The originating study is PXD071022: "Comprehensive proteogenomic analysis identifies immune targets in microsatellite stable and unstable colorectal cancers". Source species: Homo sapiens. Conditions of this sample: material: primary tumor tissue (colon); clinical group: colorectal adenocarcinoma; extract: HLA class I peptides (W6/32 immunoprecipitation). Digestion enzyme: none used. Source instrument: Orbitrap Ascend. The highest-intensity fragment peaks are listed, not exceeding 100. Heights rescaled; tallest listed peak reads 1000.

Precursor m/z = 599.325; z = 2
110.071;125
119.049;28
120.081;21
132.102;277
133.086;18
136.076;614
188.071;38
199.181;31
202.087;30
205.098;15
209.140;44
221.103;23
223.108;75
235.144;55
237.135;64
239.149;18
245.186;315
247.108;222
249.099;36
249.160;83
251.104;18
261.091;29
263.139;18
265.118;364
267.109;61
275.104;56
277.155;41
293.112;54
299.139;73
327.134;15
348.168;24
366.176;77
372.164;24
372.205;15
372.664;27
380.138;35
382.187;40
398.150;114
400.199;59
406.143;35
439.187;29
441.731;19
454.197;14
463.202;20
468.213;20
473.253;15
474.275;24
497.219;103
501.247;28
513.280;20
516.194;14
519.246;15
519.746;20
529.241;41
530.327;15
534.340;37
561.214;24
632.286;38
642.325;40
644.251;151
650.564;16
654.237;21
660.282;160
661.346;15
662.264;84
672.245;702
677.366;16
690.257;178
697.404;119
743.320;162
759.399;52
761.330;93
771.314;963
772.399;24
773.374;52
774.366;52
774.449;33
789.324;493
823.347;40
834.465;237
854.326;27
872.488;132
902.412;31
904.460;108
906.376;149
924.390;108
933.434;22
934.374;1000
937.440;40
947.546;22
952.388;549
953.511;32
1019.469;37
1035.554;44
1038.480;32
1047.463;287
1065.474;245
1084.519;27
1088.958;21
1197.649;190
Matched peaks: [(110.071, "Imm-H"), (120.081, "Imm-F"), (132.102, "y1"), (136.076, "Imm-Y"), (223.108, "a2"), (251.104, "b2"), (382.187, "b6²⁺"), (473.253, "a4"), (474.275, "y7²⁺"), (501.247, "b4"), (534.340, "y4"), (697.404, "y5"), (834.465, "y6"), (947.546, "y7"), (1197.649, "p")]
Likeliest peptide: SYIHYVFRL
Chance of being right: 0.98
Other candidates: none
Modifications: none
Bond coverage: 6 of 8
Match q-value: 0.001
Source protein: Dedicator of cytokinesis protein 7 (DOCK7, Q96N67)
Measured neutral mass: 1196.635 Da
Residues the ladder does not order: S1-Y2, F7-R8
Probably co-isolated: EYMEHVYLI, charge 2, m/z 598.79; its peaks: y2 245.186, b2 293.112, b5 690.257, b6 789.324, y7 904.460, b7 952.388, b8 1065.474